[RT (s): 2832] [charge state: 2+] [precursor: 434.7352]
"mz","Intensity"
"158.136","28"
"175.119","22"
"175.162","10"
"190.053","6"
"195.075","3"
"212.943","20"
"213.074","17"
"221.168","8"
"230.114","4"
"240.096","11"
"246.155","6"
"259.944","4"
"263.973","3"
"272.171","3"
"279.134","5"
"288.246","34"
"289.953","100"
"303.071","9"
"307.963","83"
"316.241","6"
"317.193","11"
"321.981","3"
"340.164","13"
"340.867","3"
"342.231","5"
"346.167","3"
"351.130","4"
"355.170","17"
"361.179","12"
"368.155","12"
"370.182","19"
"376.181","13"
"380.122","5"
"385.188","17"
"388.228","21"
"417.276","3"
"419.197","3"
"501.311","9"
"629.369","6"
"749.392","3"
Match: (-17.03)-QQQLAAAR
Conf.: firm, 99%
Chemical formula: C36H61N13O12
Theoretical neutral mass: 867.4563 Da
Precursor error: -0.5 ppm
Explained intensity: 18%
Backbone bonds with an ion: 6 of 7
Measured neutral mass: 867.456 Da
Order taken from the database: Q1-Q2
Annotation: 175.119: y1; 246.155: y2; 317.193: y3; 388.228: y4; 501.311: y5; 629.369: y6; 240.096: b2; 368.155: b3; 351.130: b3-NH3

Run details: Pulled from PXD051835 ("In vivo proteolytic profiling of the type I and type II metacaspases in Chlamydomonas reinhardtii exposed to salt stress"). Sample origin: Chlamydomonas reinhardtii. The proteins were cleaved with trypsin. Acquisition instrument: Q Exactive HF.